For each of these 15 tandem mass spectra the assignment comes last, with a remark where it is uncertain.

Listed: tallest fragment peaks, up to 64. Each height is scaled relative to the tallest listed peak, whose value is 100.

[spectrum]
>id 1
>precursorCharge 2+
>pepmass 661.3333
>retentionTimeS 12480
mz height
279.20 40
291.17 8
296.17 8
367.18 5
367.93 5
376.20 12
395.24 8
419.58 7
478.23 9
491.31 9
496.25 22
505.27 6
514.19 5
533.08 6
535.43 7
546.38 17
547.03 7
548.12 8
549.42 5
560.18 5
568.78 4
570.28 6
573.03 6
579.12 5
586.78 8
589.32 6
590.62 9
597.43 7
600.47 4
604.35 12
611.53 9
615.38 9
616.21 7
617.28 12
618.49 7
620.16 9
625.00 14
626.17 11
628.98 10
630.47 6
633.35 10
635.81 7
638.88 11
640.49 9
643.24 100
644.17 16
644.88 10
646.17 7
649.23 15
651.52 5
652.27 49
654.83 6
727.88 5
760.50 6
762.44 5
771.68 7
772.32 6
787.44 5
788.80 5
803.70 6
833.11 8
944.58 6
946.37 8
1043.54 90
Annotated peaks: no ion series assigned
Proposed sequence: no peptide assigned

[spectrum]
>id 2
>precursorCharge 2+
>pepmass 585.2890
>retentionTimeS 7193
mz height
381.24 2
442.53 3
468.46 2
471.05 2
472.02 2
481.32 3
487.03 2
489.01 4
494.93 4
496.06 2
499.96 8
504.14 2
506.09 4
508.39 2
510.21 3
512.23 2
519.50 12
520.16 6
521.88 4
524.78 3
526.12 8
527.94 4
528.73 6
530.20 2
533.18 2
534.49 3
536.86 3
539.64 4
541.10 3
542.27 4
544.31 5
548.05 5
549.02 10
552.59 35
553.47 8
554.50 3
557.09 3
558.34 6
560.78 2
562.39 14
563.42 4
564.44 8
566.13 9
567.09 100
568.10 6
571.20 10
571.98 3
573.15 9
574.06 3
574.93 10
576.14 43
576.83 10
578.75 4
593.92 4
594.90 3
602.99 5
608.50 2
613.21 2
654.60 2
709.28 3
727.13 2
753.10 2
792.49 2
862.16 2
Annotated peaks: no ion series assigned
Proposed sequence: not identified

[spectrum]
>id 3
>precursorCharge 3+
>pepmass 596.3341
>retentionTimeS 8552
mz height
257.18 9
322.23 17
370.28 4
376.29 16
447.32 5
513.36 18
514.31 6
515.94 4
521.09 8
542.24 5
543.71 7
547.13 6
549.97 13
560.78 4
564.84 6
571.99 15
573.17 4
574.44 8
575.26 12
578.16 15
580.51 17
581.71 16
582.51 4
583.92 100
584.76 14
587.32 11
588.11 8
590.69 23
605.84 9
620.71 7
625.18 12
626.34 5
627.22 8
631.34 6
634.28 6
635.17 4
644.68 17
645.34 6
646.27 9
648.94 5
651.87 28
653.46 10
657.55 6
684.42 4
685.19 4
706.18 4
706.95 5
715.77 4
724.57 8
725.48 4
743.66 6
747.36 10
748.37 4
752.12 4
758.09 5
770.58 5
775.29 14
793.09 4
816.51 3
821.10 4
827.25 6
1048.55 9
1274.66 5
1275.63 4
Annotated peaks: 590.69 -> p-H2O³⁺, 513.36 -> y2, 376.29 -> y1, 578.16 -> y8²⁺, 747.36 -> b5, 1048.55 -> b8, 257.18 -> y2²⁺, 521.09 -> y7²⁺, 514.31 -> y2+i, 1274.66 -> b10, 370.28 -> y4²⁺, 748.37 -> b5+i, 1275.63 -> b10+i
Proposed sequence: (tmt)-VESSDVSDLLHK(tmt) (possible)

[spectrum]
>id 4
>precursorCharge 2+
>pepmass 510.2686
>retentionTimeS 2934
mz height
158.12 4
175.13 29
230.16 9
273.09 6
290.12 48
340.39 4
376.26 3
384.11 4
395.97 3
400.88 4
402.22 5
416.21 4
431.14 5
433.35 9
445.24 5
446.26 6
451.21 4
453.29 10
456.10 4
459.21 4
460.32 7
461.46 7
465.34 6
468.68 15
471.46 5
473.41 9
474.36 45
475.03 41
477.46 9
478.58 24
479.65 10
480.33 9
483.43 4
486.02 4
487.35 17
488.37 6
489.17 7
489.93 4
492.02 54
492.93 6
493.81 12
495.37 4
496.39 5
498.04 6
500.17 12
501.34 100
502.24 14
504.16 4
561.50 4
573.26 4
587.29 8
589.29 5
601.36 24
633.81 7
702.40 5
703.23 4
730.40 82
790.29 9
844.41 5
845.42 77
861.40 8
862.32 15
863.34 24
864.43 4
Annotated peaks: 501.34 -> p-H2O²⁺, 730.40 -> b5, 845.42 -> b6, 290.12 -> y2, 474.36 -> a3, 175.13 -> y1, 601.36 -> b4, 502.24 -> b3, 500.17 -> y4-H2O, 273.09 -> y2-NH3, 702.40 -> a5, 402.22 -> y3-NH3, 589.29 -> y5, 158.12 -> y1-NH3
Proposed sequence: (tmt)-SNAVEDR (likely)

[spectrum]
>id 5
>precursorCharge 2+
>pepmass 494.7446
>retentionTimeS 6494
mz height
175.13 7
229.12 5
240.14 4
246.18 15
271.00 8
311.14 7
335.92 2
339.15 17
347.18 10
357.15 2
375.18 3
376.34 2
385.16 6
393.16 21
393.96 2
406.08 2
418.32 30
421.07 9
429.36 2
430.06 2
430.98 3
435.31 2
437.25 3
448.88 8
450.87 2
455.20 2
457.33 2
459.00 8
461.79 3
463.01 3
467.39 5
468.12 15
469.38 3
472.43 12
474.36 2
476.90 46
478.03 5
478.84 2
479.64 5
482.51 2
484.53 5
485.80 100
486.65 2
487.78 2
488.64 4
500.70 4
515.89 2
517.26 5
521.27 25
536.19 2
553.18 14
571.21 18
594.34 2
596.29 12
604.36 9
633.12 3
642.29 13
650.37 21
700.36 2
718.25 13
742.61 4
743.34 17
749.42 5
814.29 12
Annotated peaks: no ion series assigned
Proposed sequence: no peptide assigned

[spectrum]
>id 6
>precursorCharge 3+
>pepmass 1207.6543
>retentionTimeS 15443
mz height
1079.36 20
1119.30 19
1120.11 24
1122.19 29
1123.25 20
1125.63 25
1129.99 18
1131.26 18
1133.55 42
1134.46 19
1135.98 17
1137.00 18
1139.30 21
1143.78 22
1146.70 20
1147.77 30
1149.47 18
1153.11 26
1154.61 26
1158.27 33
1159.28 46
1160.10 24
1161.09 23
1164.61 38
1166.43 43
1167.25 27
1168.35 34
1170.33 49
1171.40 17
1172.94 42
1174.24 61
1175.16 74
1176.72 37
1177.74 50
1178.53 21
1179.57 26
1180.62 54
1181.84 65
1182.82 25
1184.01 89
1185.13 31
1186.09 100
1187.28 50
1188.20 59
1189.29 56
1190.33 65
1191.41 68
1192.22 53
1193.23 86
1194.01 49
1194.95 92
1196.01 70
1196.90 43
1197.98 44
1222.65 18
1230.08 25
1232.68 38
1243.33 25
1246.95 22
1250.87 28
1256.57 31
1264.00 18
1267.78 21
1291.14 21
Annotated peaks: no ion series assigned
Proposed sequence: no confident match

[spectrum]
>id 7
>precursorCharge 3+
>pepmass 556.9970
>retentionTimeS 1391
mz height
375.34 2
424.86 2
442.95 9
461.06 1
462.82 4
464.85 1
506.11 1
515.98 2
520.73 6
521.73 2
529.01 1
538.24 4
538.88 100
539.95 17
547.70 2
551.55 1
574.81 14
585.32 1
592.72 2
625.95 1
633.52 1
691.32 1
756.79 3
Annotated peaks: no ion series assigned
Proposed sequence: no confident match

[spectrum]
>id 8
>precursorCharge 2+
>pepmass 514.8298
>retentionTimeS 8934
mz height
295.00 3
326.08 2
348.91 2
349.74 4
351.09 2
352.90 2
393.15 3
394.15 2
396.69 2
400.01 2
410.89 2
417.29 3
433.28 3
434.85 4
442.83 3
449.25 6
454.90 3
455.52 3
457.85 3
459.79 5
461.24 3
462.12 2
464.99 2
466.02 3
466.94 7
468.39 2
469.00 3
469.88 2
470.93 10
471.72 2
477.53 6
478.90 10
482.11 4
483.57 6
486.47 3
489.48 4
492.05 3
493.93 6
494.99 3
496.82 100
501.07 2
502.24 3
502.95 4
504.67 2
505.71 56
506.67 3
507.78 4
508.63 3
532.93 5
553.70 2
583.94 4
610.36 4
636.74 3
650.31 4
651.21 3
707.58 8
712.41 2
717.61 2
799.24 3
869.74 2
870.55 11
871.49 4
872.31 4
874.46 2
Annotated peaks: no ion series assigned
Proposed sequence: none found

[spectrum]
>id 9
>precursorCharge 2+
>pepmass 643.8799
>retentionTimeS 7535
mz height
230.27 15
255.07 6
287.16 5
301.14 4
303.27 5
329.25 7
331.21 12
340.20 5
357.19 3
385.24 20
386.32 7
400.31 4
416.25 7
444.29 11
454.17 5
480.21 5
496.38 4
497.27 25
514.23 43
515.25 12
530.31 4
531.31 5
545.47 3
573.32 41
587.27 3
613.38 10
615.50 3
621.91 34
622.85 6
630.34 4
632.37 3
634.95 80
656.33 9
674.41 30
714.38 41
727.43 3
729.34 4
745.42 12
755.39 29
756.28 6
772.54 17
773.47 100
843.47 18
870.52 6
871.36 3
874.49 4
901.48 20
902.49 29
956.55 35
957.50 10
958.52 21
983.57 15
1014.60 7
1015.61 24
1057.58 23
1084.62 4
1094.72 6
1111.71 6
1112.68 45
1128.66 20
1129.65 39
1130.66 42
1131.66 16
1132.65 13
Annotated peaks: 773.47 -> b5, 634.95 -> p-H2O²⁺, 1112.68 -> b8, 514.23 -> y4, 573.32 -> b3, 714.38 -> y6, 956.55 -> y8, 674.41 -> b4, 755.39 -> b5-H2O, 497.27 -> y4-NH3, 843.47 -> y7, 983.57 -> b7, 331.21 -> b1, 515.25 -> y4+i, 745.42 -> a5, 444.29 -> b2, 957.50 -> y8+i, 613.38 -> y5, 656.33 -> b4-H2O, 416.25 -> a2, 1094.72 -> b8-H2O, 870.52 -> b6, 756.28 -> b5-H2O+i, 287.16 -> y2-NH3, 303.27 -> a1, 400.31 -> y3-NH3, 496.38 -> y4-H2O, 1084.62 -> a8, 545.47 -> a3, 871.36 -> b6+i
Proposed sequence: (tmt)-TLETVPLER (confident)
Elemental formula: C54[13C]4H100N13[15N]O18
Calculated monoisotopic mass: 1285.7445 Da
Precursor error: +0.6 ppm
Intensity explained: 59%

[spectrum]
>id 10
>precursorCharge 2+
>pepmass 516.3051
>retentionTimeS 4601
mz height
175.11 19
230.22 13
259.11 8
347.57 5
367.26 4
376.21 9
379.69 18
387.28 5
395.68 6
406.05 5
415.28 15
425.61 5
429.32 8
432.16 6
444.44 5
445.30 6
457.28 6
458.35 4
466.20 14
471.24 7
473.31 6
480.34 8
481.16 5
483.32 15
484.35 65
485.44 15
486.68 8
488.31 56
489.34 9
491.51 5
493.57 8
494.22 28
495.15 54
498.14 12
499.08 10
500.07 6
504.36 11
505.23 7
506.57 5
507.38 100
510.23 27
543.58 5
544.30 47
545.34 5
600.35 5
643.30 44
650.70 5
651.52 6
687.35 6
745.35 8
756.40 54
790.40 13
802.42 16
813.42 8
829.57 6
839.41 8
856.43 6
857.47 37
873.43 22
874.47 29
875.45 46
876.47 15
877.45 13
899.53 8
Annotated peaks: 507.38 -> p-H2O²⁺, 488.31 -> y4, 756.40 -> b5, 544.30 -> b3, 643.30 -> b4, 857.47 -> b6, 175.11 -> y1, 415.28 -> b2, 489.34 -> y4+i, 259.11 -> a1 or y2-NH3, 839.41 -> b6-H2O, 745.35 -> y6, 471.24 -> y4-NH3, 600.35 -> y5-NH3, 387.28 -> a2, 545.34 -> b3+i
Proposed sequence: (tmt)-GQEVLTR (likely)

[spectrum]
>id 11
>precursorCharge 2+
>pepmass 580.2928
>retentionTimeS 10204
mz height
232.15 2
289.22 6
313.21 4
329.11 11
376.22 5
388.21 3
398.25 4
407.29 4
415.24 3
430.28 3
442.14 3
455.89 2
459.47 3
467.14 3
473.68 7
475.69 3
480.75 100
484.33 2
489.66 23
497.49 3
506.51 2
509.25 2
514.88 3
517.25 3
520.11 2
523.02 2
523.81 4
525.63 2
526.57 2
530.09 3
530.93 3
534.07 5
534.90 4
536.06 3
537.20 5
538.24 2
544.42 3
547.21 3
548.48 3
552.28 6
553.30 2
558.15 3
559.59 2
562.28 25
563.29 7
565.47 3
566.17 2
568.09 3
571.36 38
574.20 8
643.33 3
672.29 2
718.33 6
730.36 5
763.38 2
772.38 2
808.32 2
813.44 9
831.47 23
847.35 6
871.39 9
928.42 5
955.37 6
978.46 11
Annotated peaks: no ion series assigned
Proposed sequence: unassigned

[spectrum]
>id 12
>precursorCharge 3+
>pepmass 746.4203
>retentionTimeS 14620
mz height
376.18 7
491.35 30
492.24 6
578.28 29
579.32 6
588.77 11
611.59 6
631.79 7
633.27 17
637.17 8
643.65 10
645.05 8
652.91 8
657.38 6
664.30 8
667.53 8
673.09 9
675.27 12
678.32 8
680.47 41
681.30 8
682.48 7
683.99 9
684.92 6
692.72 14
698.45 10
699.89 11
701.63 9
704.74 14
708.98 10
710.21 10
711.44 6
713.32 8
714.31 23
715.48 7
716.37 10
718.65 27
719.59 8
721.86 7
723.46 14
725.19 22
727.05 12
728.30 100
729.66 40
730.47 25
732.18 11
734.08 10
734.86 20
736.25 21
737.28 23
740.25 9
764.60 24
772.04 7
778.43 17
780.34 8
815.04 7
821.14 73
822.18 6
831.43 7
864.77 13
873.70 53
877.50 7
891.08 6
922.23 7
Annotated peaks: no ion series assigned
Proposed sequence: no confident match

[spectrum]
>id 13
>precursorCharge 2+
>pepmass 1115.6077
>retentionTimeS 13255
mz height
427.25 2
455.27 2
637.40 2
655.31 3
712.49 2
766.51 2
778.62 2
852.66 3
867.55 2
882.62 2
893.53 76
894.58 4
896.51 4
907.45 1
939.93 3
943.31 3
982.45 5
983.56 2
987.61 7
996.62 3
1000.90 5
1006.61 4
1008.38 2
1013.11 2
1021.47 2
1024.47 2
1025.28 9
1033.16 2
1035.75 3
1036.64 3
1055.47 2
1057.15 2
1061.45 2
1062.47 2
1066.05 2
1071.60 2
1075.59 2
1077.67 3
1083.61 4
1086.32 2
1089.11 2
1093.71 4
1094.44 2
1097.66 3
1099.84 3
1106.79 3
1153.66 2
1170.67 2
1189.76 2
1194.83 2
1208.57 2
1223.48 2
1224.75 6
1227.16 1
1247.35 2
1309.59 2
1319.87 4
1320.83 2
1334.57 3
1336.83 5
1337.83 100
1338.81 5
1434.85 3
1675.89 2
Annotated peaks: no ion series assigned
Proposed sequence: no reliable match

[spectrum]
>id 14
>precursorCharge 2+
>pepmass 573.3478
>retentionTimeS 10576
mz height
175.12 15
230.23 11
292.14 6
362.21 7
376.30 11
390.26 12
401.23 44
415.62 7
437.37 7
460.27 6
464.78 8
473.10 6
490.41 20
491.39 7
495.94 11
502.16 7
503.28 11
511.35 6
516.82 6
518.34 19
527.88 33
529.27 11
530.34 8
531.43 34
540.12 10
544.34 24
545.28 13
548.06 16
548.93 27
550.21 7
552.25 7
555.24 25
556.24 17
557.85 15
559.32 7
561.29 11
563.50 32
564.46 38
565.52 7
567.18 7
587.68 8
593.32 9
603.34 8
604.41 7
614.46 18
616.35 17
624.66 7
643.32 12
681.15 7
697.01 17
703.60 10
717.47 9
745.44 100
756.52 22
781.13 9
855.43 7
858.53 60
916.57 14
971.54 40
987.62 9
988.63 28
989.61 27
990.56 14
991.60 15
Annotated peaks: 745.44 -> b4, 858.53 -> b5, 401.23 -> y3, 971.54 -> b6, 564.46 -> p-H2O²⁺, 756.52 -> y6, 616.35 -> b3, 175.12 -> y1, 643.32 -> y5, 390.26 -> b1, 503.28 -> b2, 717.47 -> a4, 530.34 -> y4, 362.21 -> a1
Proposed sequence: (tmt)-C(cam)LLEILR (probable)
Elemental formula: C48[13C]4H93N12[15N]O13S
Calculated monoisotopic mass: 1144.6841 Da
Precursor error: -2.7 ppm
Intensity explained: 38%

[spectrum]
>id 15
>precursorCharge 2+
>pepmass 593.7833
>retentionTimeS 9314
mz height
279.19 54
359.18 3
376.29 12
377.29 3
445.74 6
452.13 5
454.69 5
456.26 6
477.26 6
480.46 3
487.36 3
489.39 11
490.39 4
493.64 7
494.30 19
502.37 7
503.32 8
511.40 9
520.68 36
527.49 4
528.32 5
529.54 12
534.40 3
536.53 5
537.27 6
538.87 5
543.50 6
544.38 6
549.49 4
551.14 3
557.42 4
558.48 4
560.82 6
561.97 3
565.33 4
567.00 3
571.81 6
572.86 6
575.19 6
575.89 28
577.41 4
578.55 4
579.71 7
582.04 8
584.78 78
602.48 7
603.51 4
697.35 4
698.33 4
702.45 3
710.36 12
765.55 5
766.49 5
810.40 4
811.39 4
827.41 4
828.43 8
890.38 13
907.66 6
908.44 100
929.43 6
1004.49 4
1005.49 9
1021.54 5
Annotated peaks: no ion series assigned
Proposed sequence: no reliable match

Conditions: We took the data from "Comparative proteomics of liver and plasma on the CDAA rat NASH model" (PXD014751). The biological source of the sample is Rattus norvegicus. Sample details: strain: Han Wistar (RjHan:WI); time: 12 weeks on diet; diet: CDAA and CSAA animals mixed in one TMT plex. Enzyme used for proteolysis: trypsin. Fragmentation by CID; spectra measured on Orbitrap Fusion Lumos. Fragment masses are of low resolution, good to about 0.5 m/z.